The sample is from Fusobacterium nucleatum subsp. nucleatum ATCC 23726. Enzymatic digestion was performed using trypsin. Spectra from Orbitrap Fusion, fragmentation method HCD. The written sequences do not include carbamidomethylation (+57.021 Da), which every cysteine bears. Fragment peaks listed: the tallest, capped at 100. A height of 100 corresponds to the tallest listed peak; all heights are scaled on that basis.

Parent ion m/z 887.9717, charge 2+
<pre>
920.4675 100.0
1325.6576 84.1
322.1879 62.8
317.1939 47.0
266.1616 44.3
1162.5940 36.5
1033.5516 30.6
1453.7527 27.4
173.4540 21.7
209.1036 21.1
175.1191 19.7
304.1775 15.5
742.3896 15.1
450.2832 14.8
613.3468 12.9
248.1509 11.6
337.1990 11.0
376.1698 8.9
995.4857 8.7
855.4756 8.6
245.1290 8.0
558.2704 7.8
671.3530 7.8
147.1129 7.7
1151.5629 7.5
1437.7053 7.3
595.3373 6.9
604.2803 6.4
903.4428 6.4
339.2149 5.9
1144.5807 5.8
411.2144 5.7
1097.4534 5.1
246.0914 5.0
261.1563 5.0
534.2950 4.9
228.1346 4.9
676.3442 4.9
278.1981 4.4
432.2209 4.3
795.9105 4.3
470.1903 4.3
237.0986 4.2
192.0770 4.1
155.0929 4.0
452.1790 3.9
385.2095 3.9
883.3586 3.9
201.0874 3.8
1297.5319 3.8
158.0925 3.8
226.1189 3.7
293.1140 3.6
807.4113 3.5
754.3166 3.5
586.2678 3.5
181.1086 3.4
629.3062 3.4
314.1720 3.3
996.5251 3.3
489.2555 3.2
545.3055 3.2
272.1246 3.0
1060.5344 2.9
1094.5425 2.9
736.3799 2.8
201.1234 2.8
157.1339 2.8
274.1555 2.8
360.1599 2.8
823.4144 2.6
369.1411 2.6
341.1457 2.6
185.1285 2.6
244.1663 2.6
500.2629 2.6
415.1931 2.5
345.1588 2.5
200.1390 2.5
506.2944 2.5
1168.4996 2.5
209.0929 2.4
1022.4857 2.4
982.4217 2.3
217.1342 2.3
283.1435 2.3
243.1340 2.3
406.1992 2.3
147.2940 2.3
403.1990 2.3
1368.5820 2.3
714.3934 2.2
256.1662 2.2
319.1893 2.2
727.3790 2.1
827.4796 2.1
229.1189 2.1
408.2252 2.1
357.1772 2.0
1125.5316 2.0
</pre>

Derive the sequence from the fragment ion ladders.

Precursor neutral mass is 1773.929 Da (m/z 887.9717, charge state 2+).

The y series goes from the C-terminus, and its starting value is water plus a proton (19.018):
y1 175.1191: +156.1013 = R
y3 317.1939: +142.0748 = a gap consistent with A + A
y4 432.2209: +115.0270 = D
y5 545.3055: +113.0846 = L/I
y6 676.3442: +131.0387 = M
y7 823.4144: +147.0702 = F
y8 920.4675: +97.0531 = P
y9 1033.5516: +113.0841 = L/I
y10 1162.5940: +129.0424 = E
y11 1325.6576: +163.0636 = Y
y12 1453.7527: +128.0951 = K
Remaining mass between the last y ion and MH+: 321.18 = a stretch that the mass alone does not identify

The b ladder begins at 1.007 (a proton) and is read from the N-terminus:
b2 185.1285: +184.1212 = tentatively A + L/I, order unknown
b3 322.1879: +137.0594 = H
b4 450.2832: +128.0953 = K
b5 613.3468: +163.0636 = Y
b6 742.3896: +129.0428 = E
b7 855.4756: +113.0860 = L/I

The steps fix [184.1212 Da]HKYELPFMLD[142.0748 Da]R, where a mass stands for residues that they leave open. Leu and Ile weigh the same, so both are written L.

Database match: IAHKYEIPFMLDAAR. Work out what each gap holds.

IA weighs 184.121, for the gap of 184.1212.
AA weighs 142.074, for the gap of 142.0748.
The peptide's calculated mass is 1773.924 Da.

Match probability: 0.99
Assignments: 157.1339 a2 | 158.0925 y1-NH3 | 175.1191 y1 | 181.1086 internal AH-CO | 185.1285 b2 | 201.1234 internal LD-CO | 209.1036 internal AH | 217.1342 internal PF-CO | 229.1189 internal LD | 243.1340 internal EI | 245.1290 internal PF | 266.1616 internal HK | 293.1140 internal YE | 304.1775 b3-H2O | 317.1939 y3 | 322.1879 b3 | 337.1990 internal AHK | 360.1599 internal MLD | 376.1698 internal PFM | 406.1992 internal YEI | 415.1931 y4-NH3 | 432.2209 y4 | 450.2832 b4 | 489.2555 internal IPFM | 500.2629 internal AHKY | 534.2950 internal KYEI | 545.3055 y5 | 558.2704 internal HKYE | 595.3373 b5-H2O | 604.2803 internal PFMLD | 613.3468 b5 | 676.3442 y6 | 714.3934 a6 | 727.3790 y12++ | 742.3896 b6 | 795.9105 y13++ | 823.4144 y7 | 827.4796 a7 | 855.4756 b7 | 903.4428 y8-NH3 | 920.4675 y8 | 1033.5516 y9 | 1144.5807 y10-H2O | 1162.5940 y10 | 1325.6576 y11 | 1453.7527 y12